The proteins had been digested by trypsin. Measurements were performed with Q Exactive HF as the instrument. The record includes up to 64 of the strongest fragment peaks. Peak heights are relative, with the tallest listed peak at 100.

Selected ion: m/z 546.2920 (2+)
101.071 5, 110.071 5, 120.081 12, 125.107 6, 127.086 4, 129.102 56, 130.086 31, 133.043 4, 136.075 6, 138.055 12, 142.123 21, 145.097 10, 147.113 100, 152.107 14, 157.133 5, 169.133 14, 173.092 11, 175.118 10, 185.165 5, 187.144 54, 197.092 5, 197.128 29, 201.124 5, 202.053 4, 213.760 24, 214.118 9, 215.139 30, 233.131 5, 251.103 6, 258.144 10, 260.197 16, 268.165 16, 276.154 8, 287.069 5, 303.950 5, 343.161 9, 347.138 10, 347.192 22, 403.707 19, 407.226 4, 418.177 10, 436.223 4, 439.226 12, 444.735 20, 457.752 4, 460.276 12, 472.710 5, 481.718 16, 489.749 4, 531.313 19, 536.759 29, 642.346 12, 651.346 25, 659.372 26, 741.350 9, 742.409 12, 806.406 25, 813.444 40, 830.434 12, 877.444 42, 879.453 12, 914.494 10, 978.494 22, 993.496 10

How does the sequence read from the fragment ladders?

From precursor m/z 546.2920 and charge 2+, the neutral mass comes to 1090.569 Da.

The y series is read from the C-terminus and starts from water plus a proton (19.018):
y1 147.113: +128.095 = K
y2 276.154: +129.041 = E
y3 347.192: +71.038 = A
y4 460.276: +113.084 = L/I
y5 531.313: +71.037 = A
y6 659.372: +128.059 = Q
y7 806.406: +147.034 = M(+15.99)
y8 877.444: +71.038 = A
y9 978.494: +101.050 = T
Taking the last y ion from MH+ leaves 113.08 = L/I

The spectrum is assigned to LTAM[Oxidation]QALAEK, calculated mass 1090.569 Da. The mass differences alone cannot distinguish L from I.

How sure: 99%
Assigned peaks:
101.071: Q immonium
129.102: y1-H2O
130.086: y1-NH3
145.097: internal TA-CO
147.113: y1
173.092: internal TA
187.144: a2
197.128: b2-H2O
215.139: b2
258.144: y2-H2O
268.165: b3-H2O
276.154: y2
347.138: internal AM[Oxidation]Q
347.192: y3
403.707: y7++
407.226: y8-CH4SO++
418.177: internal AM[Oxidation]QA
439.226: y8++
457.752: y9-CH4SO++
460.276: y4
489.749: y9++
531.313: y5
642.346: y6-NH3
659.372: y6
742.409: y7-CH4SO
806.406: y7
813.444: y8-CH4SO
877.444: y8
914.494: y9-CH4SO
978.494: y9